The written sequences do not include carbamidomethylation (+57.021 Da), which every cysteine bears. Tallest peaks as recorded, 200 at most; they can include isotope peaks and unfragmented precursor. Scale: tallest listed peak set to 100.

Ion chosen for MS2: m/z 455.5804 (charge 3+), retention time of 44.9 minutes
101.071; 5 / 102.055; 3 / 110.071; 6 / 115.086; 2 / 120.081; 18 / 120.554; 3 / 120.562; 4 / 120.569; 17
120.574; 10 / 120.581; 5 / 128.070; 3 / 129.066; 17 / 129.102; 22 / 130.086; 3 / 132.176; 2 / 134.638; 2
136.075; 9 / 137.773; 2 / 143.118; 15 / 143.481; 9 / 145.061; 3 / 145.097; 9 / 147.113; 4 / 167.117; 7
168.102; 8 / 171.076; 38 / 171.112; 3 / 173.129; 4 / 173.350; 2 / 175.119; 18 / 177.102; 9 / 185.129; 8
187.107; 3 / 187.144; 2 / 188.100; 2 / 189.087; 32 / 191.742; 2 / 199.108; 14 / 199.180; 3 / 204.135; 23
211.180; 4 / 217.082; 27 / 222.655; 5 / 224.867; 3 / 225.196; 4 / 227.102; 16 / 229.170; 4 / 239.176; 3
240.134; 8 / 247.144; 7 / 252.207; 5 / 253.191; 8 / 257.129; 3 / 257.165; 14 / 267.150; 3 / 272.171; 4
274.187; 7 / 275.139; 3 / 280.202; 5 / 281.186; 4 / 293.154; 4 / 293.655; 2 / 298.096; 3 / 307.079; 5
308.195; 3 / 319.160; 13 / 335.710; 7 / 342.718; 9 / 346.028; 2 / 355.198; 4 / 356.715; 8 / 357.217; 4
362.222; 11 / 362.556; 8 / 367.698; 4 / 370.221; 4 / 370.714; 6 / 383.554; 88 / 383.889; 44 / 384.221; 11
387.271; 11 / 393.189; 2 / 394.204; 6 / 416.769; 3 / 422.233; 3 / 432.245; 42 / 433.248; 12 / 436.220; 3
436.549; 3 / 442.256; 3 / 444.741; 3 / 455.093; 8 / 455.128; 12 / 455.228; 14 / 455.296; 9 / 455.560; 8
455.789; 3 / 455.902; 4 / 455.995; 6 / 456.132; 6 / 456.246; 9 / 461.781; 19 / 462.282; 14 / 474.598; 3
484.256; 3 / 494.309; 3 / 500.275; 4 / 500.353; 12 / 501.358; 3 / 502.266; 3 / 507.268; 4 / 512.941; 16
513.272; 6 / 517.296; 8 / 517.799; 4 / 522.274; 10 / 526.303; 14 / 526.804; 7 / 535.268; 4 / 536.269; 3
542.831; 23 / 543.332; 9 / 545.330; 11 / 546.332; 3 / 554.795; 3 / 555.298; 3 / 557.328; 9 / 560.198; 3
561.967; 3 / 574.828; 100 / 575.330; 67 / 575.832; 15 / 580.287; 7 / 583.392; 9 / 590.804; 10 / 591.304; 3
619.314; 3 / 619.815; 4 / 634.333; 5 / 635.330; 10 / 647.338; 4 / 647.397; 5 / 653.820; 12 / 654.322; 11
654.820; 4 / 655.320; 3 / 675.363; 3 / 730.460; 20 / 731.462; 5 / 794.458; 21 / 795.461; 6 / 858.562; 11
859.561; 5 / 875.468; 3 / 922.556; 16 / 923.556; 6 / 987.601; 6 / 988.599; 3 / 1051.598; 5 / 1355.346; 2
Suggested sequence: TDPEKFM(ox)LLVR - 99%
Modifications: oxidation on M7
Monoisotopic mass: 1363.7170 Da
Precursor mass error: +1.8 ppm
Precursor neutral mass: 1363.719 Da
Residues whose order the peaks leave open: T1-D2
Peak identities: Imm-E = 102.055, Imm-F = 120.081, y1 = 175.119, a2 = 189.087, b2 = 217.082, y2 = 274.187, int. PEK = 355.198, y9³⁺ = 383.554, y9³⁺ isotope = 383.889, y9³⁺ 2nd isotope = 384.221, y3 = 387.271, y7²⁺ = 461.781, y7²⁺ isotope = 462.282, y4 = 500.353, y4 isotope = 501.358, int. PEKF = 502.266, y8-H2O²⁺ = 517.296, y8-H2O²⁺ isotope = 517.799, y8²⁺ = 526.303, y8²⁺ isotope = 526.804, y9-CH4SO²⁺ = 542.831, y9-CH4SO²⁺ isotope = 543.332, y9²⁺ = 574.828, y9²⁺ isotope = 575.330, y9²⁺ 2nd isotope = 575.832, y5-CH4SO = 583.392, y5 = 647.397, y6-CH4SO = 730.460, y6-CH4SO isotope = 731.462, y6 = 794.458, y6 isotope = 795.461, y7 = 922.556, y7 isotope = 923.556, y8-CH4SO = 987.601, y8-CH4SO isotope = 988.599, y8 = 1051.598

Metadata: Species: Caenorhabditis elegans. Experimental condition: treatment: BS3 cross-linking; dose: 0.5 mM BS3; extract: in-gel trypsin digest of cross-linked bands. The digesting enzyme was trypsin. Note that the instrument was Orbitrap Ascend.